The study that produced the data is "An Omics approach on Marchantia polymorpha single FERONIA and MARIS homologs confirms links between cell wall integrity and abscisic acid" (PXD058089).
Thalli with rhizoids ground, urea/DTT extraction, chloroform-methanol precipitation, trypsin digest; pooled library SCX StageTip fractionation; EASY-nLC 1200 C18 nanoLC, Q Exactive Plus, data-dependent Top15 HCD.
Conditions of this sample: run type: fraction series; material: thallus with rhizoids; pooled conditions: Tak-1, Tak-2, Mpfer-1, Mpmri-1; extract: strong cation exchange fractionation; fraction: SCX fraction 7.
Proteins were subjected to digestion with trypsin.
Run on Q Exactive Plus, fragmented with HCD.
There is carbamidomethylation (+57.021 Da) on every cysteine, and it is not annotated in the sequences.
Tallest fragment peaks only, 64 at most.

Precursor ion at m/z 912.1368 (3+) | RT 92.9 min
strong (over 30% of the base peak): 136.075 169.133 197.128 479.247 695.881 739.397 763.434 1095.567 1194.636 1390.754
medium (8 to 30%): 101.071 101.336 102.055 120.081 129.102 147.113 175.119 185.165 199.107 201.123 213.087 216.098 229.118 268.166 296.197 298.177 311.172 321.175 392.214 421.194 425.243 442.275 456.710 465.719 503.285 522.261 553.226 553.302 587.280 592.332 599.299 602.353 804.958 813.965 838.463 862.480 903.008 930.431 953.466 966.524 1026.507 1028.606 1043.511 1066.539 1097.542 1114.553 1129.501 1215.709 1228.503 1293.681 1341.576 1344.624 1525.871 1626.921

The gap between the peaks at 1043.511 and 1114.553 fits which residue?
The step is 71.042; alanine (A) has residue mass 71.037 and matches it.

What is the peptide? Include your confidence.
1) TNNSGLGQSALATEPVVEQVFLSASSK (confidence 99%)

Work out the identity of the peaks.
m/z 101.071: Imm-Q
m/z 102.055: Imm-E
m/z 120.081: Imm-F
m/z 129.102: y1-H2O
m/z 147.113: y1
m/z 169.133: internal-PV-CO
m/z 197.128: internal-PV
m/z 201.123: internal-LS
m/z 216.098: b2
m/z 229.118: internal-VE
m/z 296.197: internal-PVV
m/z 321.175: y3
m/z 392.214: y4
m/z 479.247: y5
m/z 587.280: b6
m/z 592.332: y6
m/z 695.881: y13++
m/z 739.397: y7
m/z 838.463: y8
m/z 930.431: b10
m/z 966.524: y9
m/z 1043.511: b11
m/z 1095.567: y10
m/z 1114.553: b12
m/z 1194.636: y11
m/z 1344.624: b14
m/z 1390.754: y13

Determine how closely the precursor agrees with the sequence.
+2.4 ppm, based on a calculated m/z of 912.1346.

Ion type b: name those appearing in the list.
b2, b6, b10, b11, b12 and b14.